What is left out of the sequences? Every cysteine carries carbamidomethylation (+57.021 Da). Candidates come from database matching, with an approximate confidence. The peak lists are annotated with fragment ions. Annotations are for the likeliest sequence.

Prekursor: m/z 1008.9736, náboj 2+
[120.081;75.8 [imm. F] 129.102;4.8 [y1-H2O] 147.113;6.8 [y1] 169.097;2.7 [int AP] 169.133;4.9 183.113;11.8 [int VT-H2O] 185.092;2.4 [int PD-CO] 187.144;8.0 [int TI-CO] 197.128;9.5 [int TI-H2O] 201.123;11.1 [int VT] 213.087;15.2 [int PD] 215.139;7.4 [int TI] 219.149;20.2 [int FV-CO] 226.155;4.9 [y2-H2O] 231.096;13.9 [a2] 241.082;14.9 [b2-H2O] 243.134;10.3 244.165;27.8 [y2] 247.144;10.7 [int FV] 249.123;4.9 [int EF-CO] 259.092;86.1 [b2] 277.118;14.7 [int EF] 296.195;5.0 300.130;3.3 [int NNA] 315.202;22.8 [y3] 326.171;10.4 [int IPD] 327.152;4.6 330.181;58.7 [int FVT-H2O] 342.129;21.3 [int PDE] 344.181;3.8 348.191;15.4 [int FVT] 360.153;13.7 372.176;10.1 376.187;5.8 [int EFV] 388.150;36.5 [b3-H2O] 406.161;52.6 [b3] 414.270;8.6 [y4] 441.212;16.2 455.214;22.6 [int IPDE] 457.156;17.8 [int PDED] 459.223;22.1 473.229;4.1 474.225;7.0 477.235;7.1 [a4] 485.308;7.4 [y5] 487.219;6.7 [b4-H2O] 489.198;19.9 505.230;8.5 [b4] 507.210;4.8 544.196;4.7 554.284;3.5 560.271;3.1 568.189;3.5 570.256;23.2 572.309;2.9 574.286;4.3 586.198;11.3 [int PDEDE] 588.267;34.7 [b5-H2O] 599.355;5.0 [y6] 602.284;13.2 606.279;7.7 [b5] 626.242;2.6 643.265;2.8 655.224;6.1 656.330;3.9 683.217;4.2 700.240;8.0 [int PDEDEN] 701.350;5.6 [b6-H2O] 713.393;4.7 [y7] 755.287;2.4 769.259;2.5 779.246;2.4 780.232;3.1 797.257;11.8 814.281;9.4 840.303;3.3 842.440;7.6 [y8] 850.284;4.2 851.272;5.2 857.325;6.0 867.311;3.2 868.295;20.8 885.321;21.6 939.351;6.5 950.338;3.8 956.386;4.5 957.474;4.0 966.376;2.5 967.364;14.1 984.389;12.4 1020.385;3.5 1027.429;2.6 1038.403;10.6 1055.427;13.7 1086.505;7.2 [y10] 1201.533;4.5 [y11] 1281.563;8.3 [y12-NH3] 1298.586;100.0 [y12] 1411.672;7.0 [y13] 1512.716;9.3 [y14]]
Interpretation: EEFVTIPDEDENNAVAPK
ID confidence: very high, 99%
Modified residues: none; Elemental formula: C87H133N21O34; Theoretical neutral mass: 2015.9324 Da; Precursor mass error: +0.1 ppm; Matched intensity: 70%; Cleavages seen: 15 of 17; Neutral mass: 2015.933 Da; Residues the ladder does not order: E9-D10

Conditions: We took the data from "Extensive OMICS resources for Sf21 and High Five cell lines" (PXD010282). Species listed for the study: Spodoptera frugiperda and Trichoplusia ni. The sample: strain: Sf21; material: cells; extract: tryptic peptides, high pH reversed-phase prefractionated; method: MaxQuant Andromeda peak list, HCD FTMS. The digesting enzyme was trypsin. Fragment m/z values are singly charged equivalents where a charge could be assigned, and as recorded otherwise.